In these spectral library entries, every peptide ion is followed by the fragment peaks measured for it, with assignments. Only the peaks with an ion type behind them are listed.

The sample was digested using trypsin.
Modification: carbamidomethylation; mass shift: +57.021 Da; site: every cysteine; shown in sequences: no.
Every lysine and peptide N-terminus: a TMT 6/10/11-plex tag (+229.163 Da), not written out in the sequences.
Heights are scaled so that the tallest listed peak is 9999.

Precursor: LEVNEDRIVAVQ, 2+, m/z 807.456
147.076 3924 y1 / 230.170 9999 cleaved tag / 246.144 1531 y2 / 315.259 2598 a1 / 343.254 3654 b1 / 444.301 1319 a2 / 472.296 5120 b2 / 534.777 463 b7-NH3 2+ / 543.291 2878 b7 2+ / 571.363 2394 b3
591.321 545 b8-NH3 2+ / 599.834 1029 b8 2+ / 649.369 2342 b9 2+ / 668.410 726 y6-NH3 / 684.886 4103 b10 2+ / 685.432 3446 y6 / 734.419 2117 b11 2+ / 786.453 917 a5 / 798.444 545 prec-H2O 2+ / 798.944 1363 prec-NH3 2+
800.459 1448 y7 / 814.450 2163 b5 / 929.476 3153 b6 / 1026.523 730 y9-NH3 / 1043.551 1083 y9 / 1068.549 2268 b7-NH3 / 1142.609 1739 y10 / 1181.630 990 b8-NH3 / 1271.652 1656 y11
Probability: 99%

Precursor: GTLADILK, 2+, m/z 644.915
201.122 303 internal-DI-CO / 229.118 454 internal-DI / 230.169 7721 cleaved tag / 259.196 461 a1 / 287.190 1372 b1 / 300.154 268 internal-LAD / 360.243 1048 a2 / 376.274 5499 y1 / 388.238 2508 b2 / 473.327 1028 a3
489.358 2777 y2 / 501.322 2168 b3 / 544.363 448 a4 / 572.358 1736 b4 / 602.441 4873 y3 / 635.908 885 prec-H2O 2+ / 669.375 222 b5-H2O / 687.385 9999 b5 / 717.467 1603 y4 / 772.476 374 a6
788.506 1465 y5 / 800.468 2648 b6 / 901.588 693 y6 / 913.552 1490 b7 / 1002.636 424 y7
Probability: 99%

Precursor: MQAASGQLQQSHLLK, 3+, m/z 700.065
110.071 6074 imm(H) / 145.061 691 internal-SG / 186.088 915 internal-GQ / 197.103 644 internal-SH-CO / 223.156 855 internal-HL-CO / 225.098 1581 internal-SH / 230.170 5727 cleaved tag / 242.150 901 internal-QL / 251.150 932 internal-HL / 273.119 967 internal-SGQ
333.214 590 a1 / 338.183 786 internal-SHL / 361.210 1545 b1 / 370.255 906 y4 2+ / 376.275 7660 y1 / 489.271 2217 b2 / 489.359 9999 y2 / 532.310 629 a3 / 560.306 3161 b3 / 589.369 2561 y8-H2O 2+
602.443 6786 y3 / 603.348 471 a4 / 631.343 4458 b4 / 718.374 2739 b5 / 739.503 2009 y4 / 775.395 1905 b6 / 826.533 2568 y5 / 875.458 1488 a7 / 903.454 6352 b7 / 937.565 484 y6-NH3
954.594 565 y6 / 1016.538 1407 b8 / 1065.622 421 y7-NH3 / 1144.599 789 b9 / 1145.598 805 b9 13C / 1272.648 544 b10
Probability: 99%